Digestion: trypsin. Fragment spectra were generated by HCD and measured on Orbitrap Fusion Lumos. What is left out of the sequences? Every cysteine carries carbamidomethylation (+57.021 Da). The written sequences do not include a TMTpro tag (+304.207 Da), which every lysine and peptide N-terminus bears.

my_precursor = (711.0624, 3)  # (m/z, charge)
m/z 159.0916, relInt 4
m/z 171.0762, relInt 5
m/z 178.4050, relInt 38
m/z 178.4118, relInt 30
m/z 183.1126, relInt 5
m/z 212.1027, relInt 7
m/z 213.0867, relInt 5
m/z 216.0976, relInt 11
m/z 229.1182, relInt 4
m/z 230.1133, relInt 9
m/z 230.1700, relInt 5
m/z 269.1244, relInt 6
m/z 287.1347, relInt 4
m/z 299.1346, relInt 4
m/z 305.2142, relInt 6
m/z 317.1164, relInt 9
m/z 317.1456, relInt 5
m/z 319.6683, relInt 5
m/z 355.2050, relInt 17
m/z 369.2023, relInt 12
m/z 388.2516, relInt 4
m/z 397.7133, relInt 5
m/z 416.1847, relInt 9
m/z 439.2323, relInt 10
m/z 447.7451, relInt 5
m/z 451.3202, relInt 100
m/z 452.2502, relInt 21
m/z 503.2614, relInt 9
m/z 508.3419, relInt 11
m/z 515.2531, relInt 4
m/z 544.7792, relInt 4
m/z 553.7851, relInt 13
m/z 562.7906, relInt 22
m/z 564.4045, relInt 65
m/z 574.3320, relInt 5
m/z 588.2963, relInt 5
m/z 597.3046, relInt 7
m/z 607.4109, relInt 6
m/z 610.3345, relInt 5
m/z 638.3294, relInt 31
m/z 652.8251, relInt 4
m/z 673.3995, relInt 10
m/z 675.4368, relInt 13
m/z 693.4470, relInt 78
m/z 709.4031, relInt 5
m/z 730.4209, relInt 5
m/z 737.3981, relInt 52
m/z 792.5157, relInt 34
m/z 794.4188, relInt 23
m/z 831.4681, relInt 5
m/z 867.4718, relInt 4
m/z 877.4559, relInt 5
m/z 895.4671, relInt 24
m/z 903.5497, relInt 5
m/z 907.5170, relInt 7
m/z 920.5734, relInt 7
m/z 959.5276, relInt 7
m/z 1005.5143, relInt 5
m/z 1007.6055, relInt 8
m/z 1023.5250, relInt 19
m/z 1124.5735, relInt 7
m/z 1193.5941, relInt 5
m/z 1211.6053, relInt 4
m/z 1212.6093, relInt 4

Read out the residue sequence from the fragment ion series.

With a charge of 3+, the precursor at m/z 711.0624 amounts to 2130.165 Da as a neutral molecule.

y ladder (C-terminus first), start = water + proton (19.018):
y1 451.3202: +432.3024 = K(+304.21)
y2 564.4045: +113.0843 = L/I
y3 693.4470: +129.0425 = E
y4 792.5157: +99.0687 = V
y5 920.5734: +128.0577 = Q
y6 1007.6055: +87.0321 = S
Final y -> MH+: 1123.57 = unidentified residues

b series, read from the N-terminus, starting from a proton (1.007):
b1 452.2502: +451.2429 = M(+15.99) with the terminal +304.21
b2 638.3294: +186.0792 = W
b3 737.3981: +99.0687 = V
b4 794.4188: +57.0207 = G
b5 895.4671: +101.0483 = T
b6 1023.5250: +128.0579 = Q
b7 1124.5735: +101.0485 = T
b8 1211.6053: +87.0318 = S

Result: M[Oxidation]WVGTQTSQVEIK, 2130.164 Da (calculated). The mass differences alone cannot distinguish L from I.

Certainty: 99%
Identified fragments:
m/z 159.0916: imm. W
m/z 212.1027: internal-TQ-H2O
m/z 216.0976: internal-SQ
m/z 229.1182: internal-VE
m/z 230.1133: internal-TQ
m/z 269.1244: internal-GTQ-H2O
m/z 287.1347: internal-GTQ
m/z 299.1346: internal-QTS-H2O
m/z 305.2142: tag ion
m/z 317.1456: internal-QTS
m/z 388.2516: y4-NH3++
m/z 451.3202: y1
m/z 452.2502: b1
m/z 564.4045: y2
m/z 574.3320: b2-CH4SO
m/z 610.3345: a2
m/z 638.3294: b2
m/z 673.3995: b3-CH4SO
m/z 675.4368: y3-H2O
m/z 693.4470: y3
m/z 709.4031: a3
m/z 730.4209: b4-CH4SO
m/z 737.3981: b3
m/z 792.5157: y4
m/z 794.4188: b4
m/z 831.4681: y12-H2O++
m/z 867.4718: a5
m/z 877.4559: b5-H2O
m/z 895.4671: b5
m/z 903.5497: y5-NH3
m/z 920.5734: y5
m/z 959.5276: b6-CH4SO
m/z 1005.5143: b6-H2O
m/z 1007.6055: y6
m/z 1023.5250: b6
m/z 1124.5735: b7
m/z 1193.5941: b8-H2O
m/z 1211.6053: b8
m/z 1212.6093: b8 13C